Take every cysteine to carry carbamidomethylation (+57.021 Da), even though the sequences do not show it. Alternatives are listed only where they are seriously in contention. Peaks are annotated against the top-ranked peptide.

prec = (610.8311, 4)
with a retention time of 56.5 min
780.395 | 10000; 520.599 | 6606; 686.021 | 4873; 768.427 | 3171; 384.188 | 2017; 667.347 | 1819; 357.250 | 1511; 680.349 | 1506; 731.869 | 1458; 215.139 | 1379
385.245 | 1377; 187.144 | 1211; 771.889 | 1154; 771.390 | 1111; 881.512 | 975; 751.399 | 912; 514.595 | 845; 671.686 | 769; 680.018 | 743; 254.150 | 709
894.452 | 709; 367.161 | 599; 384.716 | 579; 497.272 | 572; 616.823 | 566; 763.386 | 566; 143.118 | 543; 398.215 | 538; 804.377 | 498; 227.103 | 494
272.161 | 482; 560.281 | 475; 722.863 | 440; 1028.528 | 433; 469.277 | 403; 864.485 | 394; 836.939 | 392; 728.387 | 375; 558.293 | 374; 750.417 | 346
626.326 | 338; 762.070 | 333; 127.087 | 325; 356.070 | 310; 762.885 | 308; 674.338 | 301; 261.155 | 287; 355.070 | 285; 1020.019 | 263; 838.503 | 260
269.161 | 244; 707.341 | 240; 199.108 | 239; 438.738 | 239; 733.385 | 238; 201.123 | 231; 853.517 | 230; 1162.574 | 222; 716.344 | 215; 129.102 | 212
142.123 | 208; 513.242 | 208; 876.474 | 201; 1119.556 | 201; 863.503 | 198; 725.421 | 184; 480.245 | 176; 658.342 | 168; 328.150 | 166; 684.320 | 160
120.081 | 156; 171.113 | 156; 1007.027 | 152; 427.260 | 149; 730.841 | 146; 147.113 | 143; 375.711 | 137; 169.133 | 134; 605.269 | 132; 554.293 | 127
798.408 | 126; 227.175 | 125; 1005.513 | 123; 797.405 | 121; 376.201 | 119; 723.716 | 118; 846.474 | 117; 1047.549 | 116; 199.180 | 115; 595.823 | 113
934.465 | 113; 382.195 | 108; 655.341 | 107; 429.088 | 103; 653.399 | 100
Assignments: 147.113 = y(1) +K, 261.155 = y(2) +N, 398.215 = y(3) +H, 513.242 = y(4) +D, 626.326 = y(5) +L, 763.386 = y(6) +H, 382.195 = y(6)^2, 876.474 = y(7) +L, 438.738 = y(7)^2, 1005.513 = y(8) +E, 1119.556 = y(9) +N, 560.281 = y(9)^2, 616.823 = y(10)^2 +L, 667.347 = y(11)^2 +T, 731.869 = y(12)^2 +E, 780.395 = y(13)^2 +P, 520.599 = y(13)^3, 836.939 = y(14)^2 +L, 558.293 = y(14)^3, 894.452 = y(15)^2 +D, 1028.528 = y(17)^2 +PK[Carbamyl], 686.021 = y(17)^3, 723.716 = y(18)^3 +I, 215.139 = b(2) +LT, 272.161 = b(3) +G, 385.245 = b(4) +I, 653.399 = b(6) +PK[Carbamyl], 768.427 = b(7) +D, 384.716 = b(7)^2, 881.512 = b(8) +L, 129.102 = y(1)-18, 658.342 = y(11)-18^2, 722.863 = y(12)-18^2, 771.390 = y(13)-18^2, 1020.019 = y(17)-17^2, 254.150 = b(3)-18, 750.417 = b(7)-18, 751.399 = b(7)-17, 375.711 = b(7)-18^2, 376.201 = b(7)-17^2, 863.503 = b(8)-18, 864.485 = b(8)-17, 595.823 = b(11)-18^2, 187.144 = a(2), 357.250 = a(4), 853.517 = a(8), 143.118 = internal GI-28, 171.113 = internal GI, 199.108 = internal PE-28, 227.103 = internal PE, 269.161 = internal PK[Carbamyl], 328.150 = internal PET, 384.188 = internal PK[Carbamyl]D, 497.272 = internal IPK[Carbamyl]D, 684.320 = internal PETLNE, 771.889 = y(13)-18^2 isotope
Candidate: LTGIPK[Carbamyl]DLPETLNELHLDHNK
Match confidence: secure
Mass error: +8.0 ppm | Intensity explained: 82% | Cleavages seen: 18 of 20 | Observed mass: 2439.295 Da

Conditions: Source species: Homo sapiens. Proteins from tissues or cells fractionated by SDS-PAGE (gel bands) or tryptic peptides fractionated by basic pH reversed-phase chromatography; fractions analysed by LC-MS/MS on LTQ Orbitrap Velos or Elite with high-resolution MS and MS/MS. Recorded for this sample: clinical group: histologically normal; time: adult; material: adrenal gland; extract: SDS-PAGE gel protein fractionation; method: gel fractionation, LTQ Orbitrap Velos; fraction: 01. Proteolysis was carried out with trypsin. Which fragmentation method? HCD.